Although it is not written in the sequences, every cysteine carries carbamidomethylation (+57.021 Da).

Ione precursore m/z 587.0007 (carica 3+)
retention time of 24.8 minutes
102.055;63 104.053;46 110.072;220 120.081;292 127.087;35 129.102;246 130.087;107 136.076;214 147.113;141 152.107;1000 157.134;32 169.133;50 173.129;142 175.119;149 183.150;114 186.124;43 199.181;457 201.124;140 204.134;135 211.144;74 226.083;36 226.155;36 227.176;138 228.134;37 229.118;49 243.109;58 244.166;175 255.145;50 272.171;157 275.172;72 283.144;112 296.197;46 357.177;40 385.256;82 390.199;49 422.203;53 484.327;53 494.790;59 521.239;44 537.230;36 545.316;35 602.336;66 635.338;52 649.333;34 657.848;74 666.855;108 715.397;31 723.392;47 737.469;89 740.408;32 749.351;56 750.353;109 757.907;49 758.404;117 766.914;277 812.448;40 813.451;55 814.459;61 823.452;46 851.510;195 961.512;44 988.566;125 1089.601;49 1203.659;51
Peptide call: LLSLENTHNGK[Crotonyl]VLPR - confident, 99%
Chemical formula: C78H131N23O23
Calculated monoisotopic mass: 1757.9788 Da
Precursor mass error: +0.8 ppm
Explained intensity: 48%
Bonds covered: 13 of 14
Protein's organism: Escherichia coli
Residues the ladder does not order: G10-K11
Fragment assignments:
  102.055 E immonium
  110.072 H immonium
  173.129 internal LS-CO
  175.119 y(1)
  183.150 internal LP-CO
  199.181 a(2)
  201.124 internal LS
  211.144 internal LP
  227.176 b(2)
  255.145 y(2)-NH3
  272.171 y(2)
  296.197 b(3)-H2O
  357.177 internal LEN
  385.256 y(3)
  484.327 y(4)
  494.790 y(8)++
  545.316 y(9)++
  602.336 y(10)++
  657.848 y(11)-H2O++
  666.855 y(11)++
  723.392 y(12)++
  737.469 y(6)
  757.907 y(13)-H2O++
  758.404 y(13)-NH3++
  766.914 y(13)++
  814.459 y(14)-H2O++
  823.452 y(14)++
  851.510 y(7)
  988.566 y(8)
  1203.659 y(10)

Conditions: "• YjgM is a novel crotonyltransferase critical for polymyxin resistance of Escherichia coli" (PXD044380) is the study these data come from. The biological source of the sample is Escherichia coli. Sample conditions: material: whole-cell protein; genotype: wild type; extract: crotonyl-lysine peptide enrichment. The digestion used trypsin. The mass spectrometer used was Q Exactive, with HCD as the fragmentation method.